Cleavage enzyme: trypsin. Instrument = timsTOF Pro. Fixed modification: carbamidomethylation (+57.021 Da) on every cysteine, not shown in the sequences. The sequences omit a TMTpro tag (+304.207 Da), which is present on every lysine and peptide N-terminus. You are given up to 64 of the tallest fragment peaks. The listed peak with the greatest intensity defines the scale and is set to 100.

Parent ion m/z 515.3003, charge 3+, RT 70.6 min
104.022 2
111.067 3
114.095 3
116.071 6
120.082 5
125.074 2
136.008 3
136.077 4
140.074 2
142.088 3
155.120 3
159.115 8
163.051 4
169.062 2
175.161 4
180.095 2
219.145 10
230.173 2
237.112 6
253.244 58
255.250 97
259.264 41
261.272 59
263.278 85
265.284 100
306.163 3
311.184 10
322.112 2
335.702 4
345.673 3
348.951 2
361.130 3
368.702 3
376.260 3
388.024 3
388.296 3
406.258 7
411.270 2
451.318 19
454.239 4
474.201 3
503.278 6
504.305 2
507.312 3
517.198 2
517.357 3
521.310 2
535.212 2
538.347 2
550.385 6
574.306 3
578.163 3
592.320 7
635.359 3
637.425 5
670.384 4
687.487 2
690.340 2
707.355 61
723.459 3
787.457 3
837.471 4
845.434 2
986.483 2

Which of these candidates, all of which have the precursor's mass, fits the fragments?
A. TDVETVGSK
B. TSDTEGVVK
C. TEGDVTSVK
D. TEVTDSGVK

TEGDVTSVK, candidate C. How many b and y ions does each candidate match? 3 for A, 3 for B, 6 for C and 3 for D.

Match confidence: 99%
Peaks accounted for: 406.258 (b1) | 451.318 (y1) | 507.312 (a2) | 550.385 (y2) | 574.306 (b3-H2O) | 592.320 (b3) | 637.425 (y3) | 707.355 (b4)